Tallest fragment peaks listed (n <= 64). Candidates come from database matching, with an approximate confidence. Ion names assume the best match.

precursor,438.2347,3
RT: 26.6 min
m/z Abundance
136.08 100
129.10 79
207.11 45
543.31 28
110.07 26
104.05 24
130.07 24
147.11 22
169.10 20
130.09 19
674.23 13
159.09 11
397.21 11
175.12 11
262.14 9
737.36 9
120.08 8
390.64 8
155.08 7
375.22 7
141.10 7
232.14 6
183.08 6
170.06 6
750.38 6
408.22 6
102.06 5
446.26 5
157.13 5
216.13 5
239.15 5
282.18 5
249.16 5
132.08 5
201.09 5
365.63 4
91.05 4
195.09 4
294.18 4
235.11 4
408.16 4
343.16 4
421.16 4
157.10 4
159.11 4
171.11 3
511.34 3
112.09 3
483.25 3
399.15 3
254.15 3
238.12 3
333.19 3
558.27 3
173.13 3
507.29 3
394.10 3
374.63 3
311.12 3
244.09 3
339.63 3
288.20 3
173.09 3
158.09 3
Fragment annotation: 147.11 y1+, 294.18 y2+, 408.22 y3+, 507.29 y4+, 254.15 y4++, 750.38 y6+, 483.25 y8++, 235.11 b2+, 129.10 y1-H2O+, 130.09 y1-NH3+, 207.11 a2+, 343.16 internal-NEV, 102.06 imm E, 120.08 imm F, 136.08 imm Y
Possible identities:
* AYISKNEVNFK | confident, 99%
Mods: none
Chemical formula: C60H93N15O18
Theoretical neutral mass: 1311.6823 Da
Intensity explained: 47%
Taxon: Priestia megaterium
Observed mass: 1311.682 Da

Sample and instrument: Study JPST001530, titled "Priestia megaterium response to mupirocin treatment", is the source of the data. The sample analysed here came from Priestia megaterium NBRC 15308 = ATCC 14581. The study examines the expression of two isoleucyl-tRNA synthetase genes (ileS1, constitutive; ileS2, stress-induced and conferring mupirocin resistance) in Priestia megaterium. Cells were grown under control conditions and with mupirocin, and their proteomes were analysed. The protease here was trypsin. Run on Q Exactive.